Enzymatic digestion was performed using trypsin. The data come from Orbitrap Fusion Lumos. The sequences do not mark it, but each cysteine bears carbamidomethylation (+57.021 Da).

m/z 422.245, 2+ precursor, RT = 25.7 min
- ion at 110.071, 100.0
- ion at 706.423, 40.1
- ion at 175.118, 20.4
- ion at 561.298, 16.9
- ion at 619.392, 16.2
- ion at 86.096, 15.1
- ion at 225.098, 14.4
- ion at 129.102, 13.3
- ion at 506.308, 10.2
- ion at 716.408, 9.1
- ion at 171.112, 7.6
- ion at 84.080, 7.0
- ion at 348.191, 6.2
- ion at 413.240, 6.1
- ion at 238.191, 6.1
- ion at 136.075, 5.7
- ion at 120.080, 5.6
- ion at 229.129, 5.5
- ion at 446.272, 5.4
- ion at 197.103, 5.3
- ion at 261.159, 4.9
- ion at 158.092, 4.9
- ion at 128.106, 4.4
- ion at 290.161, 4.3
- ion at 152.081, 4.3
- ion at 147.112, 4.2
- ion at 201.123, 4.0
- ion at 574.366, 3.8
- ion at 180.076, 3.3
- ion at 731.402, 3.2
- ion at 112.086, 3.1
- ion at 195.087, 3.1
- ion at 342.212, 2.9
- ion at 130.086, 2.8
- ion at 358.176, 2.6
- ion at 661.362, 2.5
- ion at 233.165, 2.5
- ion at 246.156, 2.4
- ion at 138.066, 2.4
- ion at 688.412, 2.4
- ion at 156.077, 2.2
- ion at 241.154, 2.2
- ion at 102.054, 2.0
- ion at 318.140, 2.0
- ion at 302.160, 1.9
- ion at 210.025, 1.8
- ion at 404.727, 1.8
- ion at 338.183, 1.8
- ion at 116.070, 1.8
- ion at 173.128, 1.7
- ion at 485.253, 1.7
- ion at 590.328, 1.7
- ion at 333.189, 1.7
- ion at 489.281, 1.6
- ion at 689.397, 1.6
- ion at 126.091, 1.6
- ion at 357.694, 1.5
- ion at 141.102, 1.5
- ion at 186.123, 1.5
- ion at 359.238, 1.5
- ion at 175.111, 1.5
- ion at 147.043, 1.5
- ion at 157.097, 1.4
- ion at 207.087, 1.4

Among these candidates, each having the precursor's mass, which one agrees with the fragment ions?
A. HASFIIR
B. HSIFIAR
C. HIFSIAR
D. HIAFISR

The answer is B. Matched b and y ions per candidate: 2 for A, 9 for B, 6 for C and 2 for D.

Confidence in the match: 99%
Assigned peaks:
110.071  imm. H
706.423  y6
175.118  y1
619.392  y5
86.096  imm. L/I
225.098  b2
506.308  y4
348.191  SIF internal
413.240  precursor-H2O^2
120.080  imm. F
229.129  y2-NH3
197.103  a2
261.159  IF internal
158.092  y1-NH3
201.123  SI internal
112.086  imm. R-NH3
342.212  y3-NH3
233.165  IF-CO internal
246.156  y2
688.412  y6-H2O
338.183  b3
173.128  SI-CO internal
485.253  b4
489.281  y4-NH3
689.397  y6-NH3
359.238  y3
207.087  b2-H2O